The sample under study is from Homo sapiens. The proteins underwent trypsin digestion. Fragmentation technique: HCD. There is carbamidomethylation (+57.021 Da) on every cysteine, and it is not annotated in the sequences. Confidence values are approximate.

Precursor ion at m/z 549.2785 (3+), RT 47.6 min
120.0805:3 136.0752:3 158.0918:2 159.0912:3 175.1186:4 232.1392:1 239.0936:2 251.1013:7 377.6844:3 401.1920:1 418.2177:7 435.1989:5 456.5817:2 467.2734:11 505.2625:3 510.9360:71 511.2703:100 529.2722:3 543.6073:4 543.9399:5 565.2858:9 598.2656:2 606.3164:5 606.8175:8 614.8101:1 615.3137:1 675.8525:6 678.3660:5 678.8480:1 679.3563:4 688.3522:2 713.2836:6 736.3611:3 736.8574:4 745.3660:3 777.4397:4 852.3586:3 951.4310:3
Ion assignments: y1 +R at 175.1186, y2 +G at 232.1392, y3 +W at 418.2177, y4 +F at 565.2858, y5 +L at 678.3660, y6 +V at 777.4397, y7^2 +R at 467.2734, y9^2 +YD at 606.3164, y10^3 +R at 456.5817, y11^3 +Y at 510.9360, b3 +DYR at 435.1989, b4 +Y at 598.2656, b5 +D at 713.2836, b9^2 at 614.8101, b11^2 +WG at 736.3611, y1-17 at 158.0918, y3-17 at 401.1920, y10-17^2 at 675.8525, b6-17 at 852.3586, b7-17 at 951.4310, a2 at 251.1013, precursor-17^3 at 543.6073, imm F at 120.0805, imm Y at 136.0752, imm W at 159.0912, y11^3 13C at 511.2703, precursor-17^3 13C at 543.9399, b9^2 13C at 615.3137, b11^2 13C at 736.8574
Candidates, best first: {"DYRYDRVLFWGR": "very strong, 99%"}
Modifications: none
Formula: C77H108N22O19
Theoretical neutral mass: 1644.8161 Da
Precursor mass error: -1.5 ppm
Share of listed intensity explained: 90%
Backbone bonds with an ion: 11 of 11
Source protein: Radial spoke head protein 9 homolog (RSPH9, Q9H1X1)
Taxon: Homo sapiens
Stretches of unproven order: none